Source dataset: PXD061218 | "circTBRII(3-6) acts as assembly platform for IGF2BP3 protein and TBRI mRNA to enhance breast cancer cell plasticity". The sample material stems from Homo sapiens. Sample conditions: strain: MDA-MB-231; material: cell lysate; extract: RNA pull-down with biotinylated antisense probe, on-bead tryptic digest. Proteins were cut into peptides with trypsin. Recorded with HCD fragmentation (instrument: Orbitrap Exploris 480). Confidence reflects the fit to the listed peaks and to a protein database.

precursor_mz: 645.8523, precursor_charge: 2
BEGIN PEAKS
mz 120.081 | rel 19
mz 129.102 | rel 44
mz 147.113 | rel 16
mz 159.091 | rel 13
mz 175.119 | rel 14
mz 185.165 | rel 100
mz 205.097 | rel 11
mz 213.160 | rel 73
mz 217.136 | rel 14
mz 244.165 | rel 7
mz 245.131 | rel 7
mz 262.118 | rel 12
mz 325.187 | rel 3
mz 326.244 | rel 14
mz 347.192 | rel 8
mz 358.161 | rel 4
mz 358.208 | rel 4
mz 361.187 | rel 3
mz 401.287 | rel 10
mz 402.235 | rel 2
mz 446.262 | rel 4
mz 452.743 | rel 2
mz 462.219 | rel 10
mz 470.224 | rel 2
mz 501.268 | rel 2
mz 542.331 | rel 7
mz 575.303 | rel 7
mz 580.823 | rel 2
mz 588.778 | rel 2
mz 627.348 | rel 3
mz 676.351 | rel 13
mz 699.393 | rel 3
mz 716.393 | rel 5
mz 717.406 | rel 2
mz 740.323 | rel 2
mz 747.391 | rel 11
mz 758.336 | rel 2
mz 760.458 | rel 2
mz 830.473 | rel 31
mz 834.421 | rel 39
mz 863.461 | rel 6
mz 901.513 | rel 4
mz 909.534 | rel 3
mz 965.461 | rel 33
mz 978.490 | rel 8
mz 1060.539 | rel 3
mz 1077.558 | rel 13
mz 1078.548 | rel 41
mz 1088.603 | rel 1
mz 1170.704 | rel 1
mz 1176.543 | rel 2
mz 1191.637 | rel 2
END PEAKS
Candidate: VILMSATLN(+0.98)AEK
How sure: 99%
Other contenders: none
Mods: deamidation on N9
Calculated monoisotopic mass: 1289.6901 Da
Precursor error: -0.0 ppm
Explained intensity: 67%
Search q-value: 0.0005
Explained peaks: 129.102 is y1-H2O; 147.113 is y1; 185.165 is a2; 213.160 is b2; 217.136 is int LM-CO; 245.131 is int LM; 326.244 is b3; 347.192 is y3; 462.219 is y4; 575.303 is y5; 676.351 is y6; 747.391 is y7; 834.421 is y8; 965.461 is y9; 1060.539 is y10-H2O; 1078.548 is y10; 1191.637 is y11